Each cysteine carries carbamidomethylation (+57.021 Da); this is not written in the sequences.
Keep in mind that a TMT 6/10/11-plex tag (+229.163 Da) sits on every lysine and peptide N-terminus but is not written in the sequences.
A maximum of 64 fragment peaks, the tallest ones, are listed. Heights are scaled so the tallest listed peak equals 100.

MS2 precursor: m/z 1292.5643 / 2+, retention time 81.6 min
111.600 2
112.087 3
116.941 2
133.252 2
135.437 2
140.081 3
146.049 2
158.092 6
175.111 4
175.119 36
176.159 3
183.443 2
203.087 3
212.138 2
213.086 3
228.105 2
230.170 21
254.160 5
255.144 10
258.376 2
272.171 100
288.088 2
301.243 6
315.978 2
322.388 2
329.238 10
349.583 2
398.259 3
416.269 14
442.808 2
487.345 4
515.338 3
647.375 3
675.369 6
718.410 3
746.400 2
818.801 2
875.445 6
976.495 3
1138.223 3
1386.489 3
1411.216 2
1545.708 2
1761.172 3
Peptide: VSVCAETYNPDEEEEDTDPR
Estimated probability: 0.90
Modified residues: only the fixed ones
Elemental formula: C103[13C]4H163N26[15N]O45S
Monoisotopic mass: 2583.1122 Da
Cleavages seen: 9 of 19
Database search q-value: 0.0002
Protein: cAMP-dependent protein kinase type II-alpha regulatory subunit (PRKAR2A, P13861)
Precursor neutral mass: 2583.114 Da
Order not shown by the fragments: Y8-D18
Labelled peaks: 112.087 immonium R-NH3 | 158.092 y1-NH3 | 175.119 y1 | 213.086 internal PD | 230.170 intact tag | 254.160 y2-H2O | 255.144 y2-NH3 | 272.171 y2 | 301.243 a1 | 329.238 b1 | 398.259 b2-H2O | 416.269 b2 | 487.345 a3 | 515.338 b3 | 647.375 a4 | 675.369 b4 | 718.410 a5 | 746.400 b5 | 875.445 b6 | 976.495 b7

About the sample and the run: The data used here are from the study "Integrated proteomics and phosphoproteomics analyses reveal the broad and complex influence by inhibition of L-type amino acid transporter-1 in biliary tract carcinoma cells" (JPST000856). Origin (species): Homo sapiens. Enzyme: trypsin. Which instrument? Q Exactive.